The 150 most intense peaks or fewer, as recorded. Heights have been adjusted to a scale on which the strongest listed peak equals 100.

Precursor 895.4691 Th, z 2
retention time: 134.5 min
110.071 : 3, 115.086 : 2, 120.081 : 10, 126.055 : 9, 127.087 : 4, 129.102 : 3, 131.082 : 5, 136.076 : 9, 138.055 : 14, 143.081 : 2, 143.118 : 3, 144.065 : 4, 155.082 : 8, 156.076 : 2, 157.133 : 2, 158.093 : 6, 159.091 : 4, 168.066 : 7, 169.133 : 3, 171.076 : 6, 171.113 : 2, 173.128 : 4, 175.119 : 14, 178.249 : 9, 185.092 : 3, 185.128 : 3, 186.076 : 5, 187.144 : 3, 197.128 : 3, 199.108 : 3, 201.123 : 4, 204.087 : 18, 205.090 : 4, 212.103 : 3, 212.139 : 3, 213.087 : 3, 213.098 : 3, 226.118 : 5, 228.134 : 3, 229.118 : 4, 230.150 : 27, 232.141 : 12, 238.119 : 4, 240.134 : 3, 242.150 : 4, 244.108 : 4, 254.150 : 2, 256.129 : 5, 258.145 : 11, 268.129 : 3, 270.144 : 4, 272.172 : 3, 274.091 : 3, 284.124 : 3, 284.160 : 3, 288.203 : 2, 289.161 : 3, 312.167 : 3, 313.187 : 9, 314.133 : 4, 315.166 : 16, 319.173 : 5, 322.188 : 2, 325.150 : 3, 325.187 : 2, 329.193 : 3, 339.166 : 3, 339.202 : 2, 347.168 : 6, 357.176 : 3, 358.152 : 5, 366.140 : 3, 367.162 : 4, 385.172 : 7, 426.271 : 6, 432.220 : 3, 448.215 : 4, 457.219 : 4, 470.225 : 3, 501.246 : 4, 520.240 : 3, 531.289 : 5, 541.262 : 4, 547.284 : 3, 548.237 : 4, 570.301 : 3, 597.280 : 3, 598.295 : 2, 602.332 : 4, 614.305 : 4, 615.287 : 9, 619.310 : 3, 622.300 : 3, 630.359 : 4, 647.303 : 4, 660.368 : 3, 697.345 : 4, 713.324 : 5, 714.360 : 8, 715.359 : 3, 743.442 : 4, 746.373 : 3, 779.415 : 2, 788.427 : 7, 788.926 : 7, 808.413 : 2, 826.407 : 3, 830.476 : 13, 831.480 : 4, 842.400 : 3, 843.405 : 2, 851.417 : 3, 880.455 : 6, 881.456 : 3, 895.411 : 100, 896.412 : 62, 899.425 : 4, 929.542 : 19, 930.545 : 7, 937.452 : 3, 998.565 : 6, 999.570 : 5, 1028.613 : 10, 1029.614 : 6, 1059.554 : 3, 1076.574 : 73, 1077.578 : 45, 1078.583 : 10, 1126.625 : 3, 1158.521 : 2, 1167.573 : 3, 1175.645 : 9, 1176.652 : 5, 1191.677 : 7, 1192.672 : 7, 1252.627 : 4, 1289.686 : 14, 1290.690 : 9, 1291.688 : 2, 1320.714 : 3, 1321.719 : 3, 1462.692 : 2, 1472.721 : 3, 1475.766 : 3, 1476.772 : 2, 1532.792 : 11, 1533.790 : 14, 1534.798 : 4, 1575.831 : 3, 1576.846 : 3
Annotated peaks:
| m/z | ion |
|---|---|
| 175.119 | y1 +R |
| 232.141 | y2 +G |
| 319.173 | y3 +S |
| 448.215 | y4 +E |
| 547.284 | y5 +V |
| 660.368 | y6 +L |
| 880.455 | y8 +GY |
| 1076.574 | y10 +PV |
| 1175.645 | y11 +V |
| 1289.686 | y12 +N |
| 1475.766 | y13 +W |
| 1532.792 | y14 +G |
| 258.145 | b2 +(cam)-TV |
| 315.166 | b3 +G |
| 501.246 | b4 +W |
| 615.287 | b5 +N |
| 714.360 | b6 +V |
| 158.093 | y1-NH3 |
| 432.220 | y8-NH3^2 |
| 1059.554 | y10-NH3 |
| 240.134 | b2-H2O |
| 597.280 | b5-H2O |
| 131.082 | a1 |
| 230.150 | a2 |
| 254.150 | PVG internal |
| 358.152 | GWN internal |
| 457.219 | VGWN internal |
| 136.076 | Y immonium |
| 159.091 | W immonium |
| 715.359 | b6 iso1 |
| 881.456 | y8 iso1 |
| 1077.578 | y10 iso1 |
| 1078.583 | y10 iso2 |
| 1176.652 | y11 iso1 |
| 1290.690 | y12 iso1 |
| 1291.688 | y12 iso2 |
| 1476.772 | y13 iso1 |
| 1533.790 | y14 iso1 |
| 1534.798 | y14 iso2 |
Candidates:
#1 (cam)-TVGWNVPVGYLVESGR (confidence 0.65)
Measured neutral mass: 1788.924 Da

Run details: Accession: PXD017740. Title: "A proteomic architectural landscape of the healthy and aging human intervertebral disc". Organism: Homo sapiens. Spatial proteomics of human lumbar intervertebral discs from a young and an aged cadaver, sampling 11 locations (outer and inner annulus fibrosus, nucleus pulposus and transition zone) across three disc levels to build a reference proteome and describe age-related changes. Recorded for this sample: material: intervertebral disc; extract: 4M guanidine hydrochloride extract, tryptic peptides; fraction: high pH reversed-phase fraction 2. Protein cleavage by trypsin. Instrument: Orbitrap Fusion Lumos, HCD.